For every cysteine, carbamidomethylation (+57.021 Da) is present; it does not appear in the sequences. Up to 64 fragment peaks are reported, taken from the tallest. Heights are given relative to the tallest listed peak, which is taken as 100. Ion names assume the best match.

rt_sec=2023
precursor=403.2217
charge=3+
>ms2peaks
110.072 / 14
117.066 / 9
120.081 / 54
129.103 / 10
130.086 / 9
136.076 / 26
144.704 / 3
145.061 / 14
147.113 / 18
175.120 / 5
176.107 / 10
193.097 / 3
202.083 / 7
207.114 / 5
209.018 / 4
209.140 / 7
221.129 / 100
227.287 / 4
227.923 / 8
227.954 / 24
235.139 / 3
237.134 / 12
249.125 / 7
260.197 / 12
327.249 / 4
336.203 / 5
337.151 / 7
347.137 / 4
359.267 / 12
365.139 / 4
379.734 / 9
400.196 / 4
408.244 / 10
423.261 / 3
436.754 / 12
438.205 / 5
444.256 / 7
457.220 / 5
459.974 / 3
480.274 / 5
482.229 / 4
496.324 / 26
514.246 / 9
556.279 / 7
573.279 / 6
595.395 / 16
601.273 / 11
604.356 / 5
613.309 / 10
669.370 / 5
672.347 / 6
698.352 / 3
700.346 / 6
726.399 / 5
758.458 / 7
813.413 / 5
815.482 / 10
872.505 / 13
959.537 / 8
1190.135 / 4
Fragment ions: 147.11 is y1 +K, 260.20 is y2 +L, 359.27 is y3 +V, 496.32 is y4 +H, 595.40 is y5 +V, 758.46 is y6 +Y, 379.73 is y6^2, 815.48 is y7 +G, 408.24 is y7^2, 872.51 is y8 +G, 436.75 is y8^2, 959.54 is y9 +S, 480.27 is y9^2, 249.13 is b2 +TF, 129.10 is y1-H2O, 130.09 is y1-NH3, 221.13 is a2, 117.07 is int. SG-CO, 145.06 is int. SG, 202.08 is int. SGG, 209.14 is int. VH-CO, 237.13 is int. VH, 336.20 is int. VHV, 457.22 is int. GYVH, 110.07 is imm H, 120.08 is imm F, 136.08 is imm Y
Proposed peptides:
#1 TFSGGYVHVLK [secure, 99%]
Modifications: none
Elemental formula: C57H86N14O15
Precursor error: +2.9 ppm
Bond coverage: 9 of 10
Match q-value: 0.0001

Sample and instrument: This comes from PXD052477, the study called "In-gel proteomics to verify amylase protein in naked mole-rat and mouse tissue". The study's record names Mus musculus and Heterocephalus glaber. Sample conditions: extract: in-gel tryptic digest. For digestion, trypsin was used. Fragmentation was carried out by HCD, with Orbitrap Exploris 480 as the instrument.